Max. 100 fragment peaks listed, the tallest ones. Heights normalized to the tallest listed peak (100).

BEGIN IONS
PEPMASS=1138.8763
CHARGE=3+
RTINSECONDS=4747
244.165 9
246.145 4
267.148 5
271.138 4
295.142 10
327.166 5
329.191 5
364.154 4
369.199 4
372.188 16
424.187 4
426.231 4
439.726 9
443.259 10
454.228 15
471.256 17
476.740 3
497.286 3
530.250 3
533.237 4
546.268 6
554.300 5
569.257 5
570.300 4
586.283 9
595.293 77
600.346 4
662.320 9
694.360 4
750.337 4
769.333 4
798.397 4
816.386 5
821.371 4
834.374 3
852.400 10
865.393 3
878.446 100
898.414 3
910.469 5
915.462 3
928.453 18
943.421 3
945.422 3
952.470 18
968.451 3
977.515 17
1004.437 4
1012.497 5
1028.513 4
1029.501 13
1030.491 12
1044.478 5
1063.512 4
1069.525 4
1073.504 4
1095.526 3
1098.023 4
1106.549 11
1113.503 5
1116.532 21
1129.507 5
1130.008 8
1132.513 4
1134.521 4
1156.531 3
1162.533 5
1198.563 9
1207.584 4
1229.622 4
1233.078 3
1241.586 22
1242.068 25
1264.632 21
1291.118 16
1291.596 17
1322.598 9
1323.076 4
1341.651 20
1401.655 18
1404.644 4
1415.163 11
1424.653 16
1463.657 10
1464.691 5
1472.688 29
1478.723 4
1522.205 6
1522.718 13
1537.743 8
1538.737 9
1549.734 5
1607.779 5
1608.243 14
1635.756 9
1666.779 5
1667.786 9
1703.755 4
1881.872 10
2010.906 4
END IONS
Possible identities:
  SLGNVN(+0.98)FTVSAEALESQELC(+57.02)GTEVPSVPEHGR, confident, 99%
PTMs: deamidation on N6 and carbamidomethylation on C20; Elemental formula: C144H228N40O54S
Fragment ions: 369.199: y3, 595.293: y5, 694.360: y6, 878.446: y8, 439.726: y8^2+, 977.515: y9, 1106.549: y10, 1264.632: y12, 1424.653: y13, 1537.743: y14, 1666.779: y15, 1881.872: y17, 2010.906: y18, 1098.023: y20^2+, 1162.533: y21^2+, 1241.586: y23^2+, 1291.118: y24^2+, 1341.651: y25^2+, 1415.163: y26^2+, 1472.688: y27^2+, 1522.205: y28^2+, 372.188: b4, 471.256: b5, 586.283: b6, 1291.596: b13, 1233.078: y23-NH3^2+, 1463.657: y27-H2O^2+, 454.228: b5-NH3, 569.257: b6-NH3, 816.386: b8-H2O, 915.462: b9-H2O, 443.259: a5, 271.138: internal GNV, 1522.718: y28^2+ 13C, 1538.737: y14 13C, 1667.786: y15 13C

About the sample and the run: The sample was taken from Homo sapiens. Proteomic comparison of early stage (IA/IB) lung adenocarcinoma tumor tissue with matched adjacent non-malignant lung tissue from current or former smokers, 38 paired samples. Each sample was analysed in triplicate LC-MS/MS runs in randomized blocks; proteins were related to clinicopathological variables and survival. Protease for the digest: trypsin. Precursors were fragmented using HCD.